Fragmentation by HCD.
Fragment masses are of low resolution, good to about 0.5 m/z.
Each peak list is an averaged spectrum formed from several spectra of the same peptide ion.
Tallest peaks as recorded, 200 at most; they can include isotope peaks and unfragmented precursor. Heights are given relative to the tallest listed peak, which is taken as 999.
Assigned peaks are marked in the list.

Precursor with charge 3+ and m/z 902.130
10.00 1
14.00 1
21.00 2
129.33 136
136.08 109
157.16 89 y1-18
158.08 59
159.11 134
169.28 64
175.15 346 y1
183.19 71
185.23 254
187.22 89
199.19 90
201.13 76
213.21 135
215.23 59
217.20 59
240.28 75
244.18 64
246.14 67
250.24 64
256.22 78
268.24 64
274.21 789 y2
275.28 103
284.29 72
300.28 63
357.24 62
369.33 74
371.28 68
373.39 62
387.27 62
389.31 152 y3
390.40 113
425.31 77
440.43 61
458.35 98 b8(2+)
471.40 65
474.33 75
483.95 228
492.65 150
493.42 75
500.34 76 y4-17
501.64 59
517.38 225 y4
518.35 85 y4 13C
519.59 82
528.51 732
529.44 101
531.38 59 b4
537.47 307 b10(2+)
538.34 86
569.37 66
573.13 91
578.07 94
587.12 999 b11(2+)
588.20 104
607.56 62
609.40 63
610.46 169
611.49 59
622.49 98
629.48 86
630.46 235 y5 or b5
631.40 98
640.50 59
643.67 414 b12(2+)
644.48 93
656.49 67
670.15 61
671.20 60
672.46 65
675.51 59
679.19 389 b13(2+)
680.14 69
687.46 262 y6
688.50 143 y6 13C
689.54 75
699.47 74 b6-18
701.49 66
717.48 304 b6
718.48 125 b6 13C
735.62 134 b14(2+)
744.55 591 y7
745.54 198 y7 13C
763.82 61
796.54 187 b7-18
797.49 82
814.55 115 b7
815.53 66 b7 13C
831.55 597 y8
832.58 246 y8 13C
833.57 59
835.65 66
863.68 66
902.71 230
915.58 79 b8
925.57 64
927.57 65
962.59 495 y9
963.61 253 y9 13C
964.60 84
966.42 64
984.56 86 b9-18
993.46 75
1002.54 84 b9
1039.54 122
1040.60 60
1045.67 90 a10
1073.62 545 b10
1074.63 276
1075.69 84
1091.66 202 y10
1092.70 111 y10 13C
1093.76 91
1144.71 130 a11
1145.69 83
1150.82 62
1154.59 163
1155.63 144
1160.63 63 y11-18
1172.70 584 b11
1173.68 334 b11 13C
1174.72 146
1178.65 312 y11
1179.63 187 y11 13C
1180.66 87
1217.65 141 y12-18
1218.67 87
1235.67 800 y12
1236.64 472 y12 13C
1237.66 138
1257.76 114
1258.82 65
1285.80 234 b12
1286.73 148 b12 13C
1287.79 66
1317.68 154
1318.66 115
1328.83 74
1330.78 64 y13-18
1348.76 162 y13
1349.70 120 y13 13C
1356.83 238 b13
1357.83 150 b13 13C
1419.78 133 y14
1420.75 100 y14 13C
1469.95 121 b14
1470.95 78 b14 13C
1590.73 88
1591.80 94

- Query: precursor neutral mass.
  The m/z less the proton mass (1.00728), all multiplied by 3, is 2703.368 Da.

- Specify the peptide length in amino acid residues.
  It contains 26 residues.

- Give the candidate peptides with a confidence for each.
    RLTC[+57.0215]VSPTSAVIALGSEMSGGIQDVR: 0.99

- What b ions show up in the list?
  b4, b6, b7, b8, b9, b10, b11, b12, b13 and b14.